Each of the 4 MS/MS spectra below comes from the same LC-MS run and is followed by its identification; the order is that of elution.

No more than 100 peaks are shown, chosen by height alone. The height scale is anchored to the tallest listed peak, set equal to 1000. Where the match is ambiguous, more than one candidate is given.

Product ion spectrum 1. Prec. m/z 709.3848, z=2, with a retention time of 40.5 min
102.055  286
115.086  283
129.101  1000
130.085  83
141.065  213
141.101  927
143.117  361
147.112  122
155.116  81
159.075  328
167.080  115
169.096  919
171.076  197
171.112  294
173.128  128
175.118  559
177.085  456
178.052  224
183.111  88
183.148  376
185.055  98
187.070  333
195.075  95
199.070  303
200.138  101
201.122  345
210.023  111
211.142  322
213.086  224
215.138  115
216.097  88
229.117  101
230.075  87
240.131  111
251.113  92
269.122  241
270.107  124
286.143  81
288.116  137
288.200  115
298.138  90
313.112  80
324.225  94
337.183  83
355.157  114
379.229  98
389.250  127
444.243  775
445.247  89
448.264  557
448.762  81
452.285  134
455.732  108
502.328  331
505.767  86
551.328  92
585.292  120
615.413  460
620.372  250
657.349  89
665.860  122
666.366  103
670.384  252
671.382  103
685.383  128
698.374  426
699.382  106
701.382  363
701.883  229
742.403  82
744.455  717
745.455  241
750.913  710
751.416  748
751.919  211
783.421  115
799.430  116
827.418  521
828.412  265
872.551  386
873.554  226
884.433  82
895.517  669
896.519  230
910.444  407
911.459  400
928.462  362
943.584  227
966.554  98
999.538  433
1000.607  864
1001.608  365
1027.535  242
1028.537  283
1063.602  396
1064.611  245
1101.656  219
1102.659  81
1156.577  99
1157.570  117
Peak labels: 147.11 y1+ +K, 444.24 y4+ +PAE, 685.38 y6+ +LQ, 895.52 y8+ +PL, 448.26 y8++, 966.55 y9+ +A, 1063.60 y10+ +P, 187.07 b2+ +GE, 355.16 b4+ +PA, 129.10 y1-H2O+, 130.09 y1-NH3+, 159.08 a2+, 102.06 E immonium, 445.25 y4+ iso1, 448.76 y8++ iso1, 896.52 y8+ iso1, 1064.61 y10+ iso1
Rank 1: GEPAPAPLLQPAEK, high
Backbone bonds with an ion: 7 of 13; Precursor neutral mass: 1416.755 Da

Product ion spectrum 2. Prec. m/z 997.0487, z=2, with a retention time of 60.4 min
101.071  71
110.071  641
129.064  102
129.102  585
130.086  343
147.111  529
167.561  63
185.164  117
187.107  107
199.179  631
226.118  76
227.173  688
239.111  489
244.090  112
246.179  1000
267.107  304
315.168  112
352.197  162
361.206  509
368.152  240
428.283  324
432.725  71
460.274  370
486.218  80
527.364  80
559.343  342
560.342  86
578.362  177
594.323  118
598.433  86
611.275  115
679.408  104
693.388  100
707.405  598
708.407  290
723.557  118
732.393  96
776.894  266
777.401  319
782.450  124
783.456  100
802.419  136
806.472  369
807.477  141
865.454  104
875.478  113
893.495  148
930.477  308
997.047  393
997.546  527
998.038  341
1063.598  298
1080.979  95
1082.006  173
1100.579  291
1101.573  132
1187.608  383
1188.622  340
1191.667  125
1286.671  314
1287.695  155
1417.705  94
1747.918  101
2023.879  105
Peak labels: 147.11 y1+ +K, 246.18 y2+ +V, 361.21 y3+ +D, 460.27 y4+ +V, 559.34 y5+ +V, 802.42 y8+ +AGD, 930.48 y10+ +GA, 1100.58 y12+ +GL, 1187.61 y13+ +S, 594.32 y13++, 1286.67 y14+ +V, 776.89 y16++ +HE, 227.17 b2+ +II, 578.36 b5+ +LTH, 707.41 b6+ +E, 806.47 b7+ +V, 893.50 b8+ +S, 1063.60 b10+ +GL, 1191.67 b12+ +GA, 1747.92 b18+, 129.10 y1-H2O+, 130.09 y1-NH3+, 875.48 b8-H2O+, 865.45 b18-H2O++, 199.18 a2+, 679.41 a6+, 997.05 precursor++, 101.07 internal GA-CO, 129.06 internal GA, 187.11 internal VS, 239.11 internal TH, 244.09 internal AGD, 267.11 internal HE, 352.20 internal LTH, 368.15 internal THE, 110.07 H immonium, 560.34 y5+ iso1, 708.41 b6+ iso1, 777.40 y16++ iso1, 807.48 b7+ iso1, 997.55 precursor++ iso1, 1101.57 y12+ iso1, 1188.62 y13+ iso1
Rank 1: IILTHEVSGLGAAGDVVDVK, very high
Backbone bonds with an ion: 13 of 19; Precursor neutral mass: 1992.083 Da

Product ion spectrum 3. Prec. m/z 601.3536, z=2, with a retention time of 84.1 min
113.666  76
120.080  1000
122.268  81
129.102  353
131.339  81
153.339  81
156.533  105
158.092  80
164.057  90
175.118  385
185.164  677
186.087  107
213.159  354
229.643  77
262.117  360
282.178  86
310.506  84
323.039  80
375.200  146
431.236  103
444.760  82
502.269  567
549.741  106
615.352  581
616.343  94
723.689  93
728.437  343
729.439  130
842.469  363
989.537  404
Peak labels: 175.12 y1+ +R, 431.24 y4+ +NAA, 502.27 y5+ +A, 615.35 y6+ +L, 728.44 y7+ +L, 842.47 y8+ +N, 989.54 y9+ +F, 213.16 b2+ +VL, 158.09 y1-NH3+, 185.16 a2+, 186.09 internal AN, 262.12 internal FN, 375.20 internal LFN, 120.08 F immonium, 729.44 y7+ iso1
Rank 1: VLFNLLANAAR, very high
Backbone bonds with an ion: 7 of 10; Precursor neutral mass: 1200.693 Da

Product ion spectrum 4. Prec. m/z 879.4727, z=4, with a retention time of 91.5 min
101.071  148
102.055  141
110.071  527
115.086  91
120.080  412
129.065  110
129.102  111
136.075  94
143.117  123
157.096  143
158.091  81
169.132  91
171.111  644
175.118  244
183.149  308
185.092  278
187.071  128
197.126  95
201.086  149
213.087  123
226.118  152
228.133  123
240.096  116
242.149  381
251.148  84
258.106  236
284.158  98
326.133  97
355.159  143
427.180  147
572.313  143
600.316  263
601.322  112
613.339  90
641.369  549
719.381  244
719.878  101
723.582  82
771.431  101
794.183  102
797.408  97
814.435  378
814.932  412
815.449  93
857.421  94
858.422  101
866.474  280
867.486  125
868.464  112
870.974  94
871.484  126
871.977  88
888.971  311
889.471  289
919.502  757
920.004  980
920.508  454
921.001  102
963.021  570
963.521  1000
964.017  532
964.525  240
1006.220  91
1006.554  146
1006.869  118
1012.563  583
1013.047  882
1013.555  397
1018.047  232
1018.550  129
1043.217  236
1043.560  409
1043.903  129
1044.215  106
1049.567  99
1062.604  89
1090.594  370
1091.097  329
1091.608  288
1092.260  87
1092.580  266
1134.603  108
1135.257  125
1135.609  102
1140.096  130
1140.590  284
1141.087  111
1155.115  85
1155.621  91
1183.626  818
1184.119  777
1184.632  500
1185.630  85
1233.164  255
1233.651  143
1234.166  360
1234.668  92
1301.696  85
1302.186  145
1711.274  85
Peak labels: 175.12 y1+ +R, 572.31 y6+, 814.44 y16++, 870.97 y17++ +L, 919.50 y18++ +P, 613.34 y18+++, 963.02 y19++ +S, 1012.56 y20++ +V, 1090.59 y22++ +GV, 1155.12 y23++ +E, 1183.63 y24++ +G, 1233.16 y25++ +V, 1301.70 y26++ +H, 1006.22 y30+++, 1134.60 y34+++, 171.11 b2+ +LG, 242.15 b3+ +A, 1043.22 b31+++, 158.09 y1-NH3+, 143.12 a2+, 240.10 internal GAE-H2O, 258.11 internal GAE, 284.16 internal VSP, 101.07 Q immonium, 102.06 E immonium, 110.07 H immonium, 814.93 y16++ iso1, 871.48 y17++ iso1, 920.00 y18++ iso1, 920.51 y18++ iso2, 921.00 y18++ iso3, 963.52 y19++ iso1, 964.02 y19++ iso2, 964.53 y19++ iso3, 1006.55 y30+++ iso1, 1043.56 b31+++ iso1, 1043.90 b31+++ iso2, 1091.10 y22++ iso1, 1091.61 y22++ iso2, 1155.62 y23++ iso1, 1184.12 y24++ iso1
Rank 1: LGAEQTSILHVGEGVVSPLSTVVRVEVGESPGGVR, very high
Backbone bonds with an ion: 17 of 34; Precursor neutral mass: 3513.862 Da

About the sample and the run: Source organism: Streptomyces coelicolor A3(2). Experimental condition: strain: A3(2); material: 70S ribosome fraction; genotype: wild type; treatment: untreated. The digest was prepared with trypsin. Run on Q Exactive, fragmented with HCD.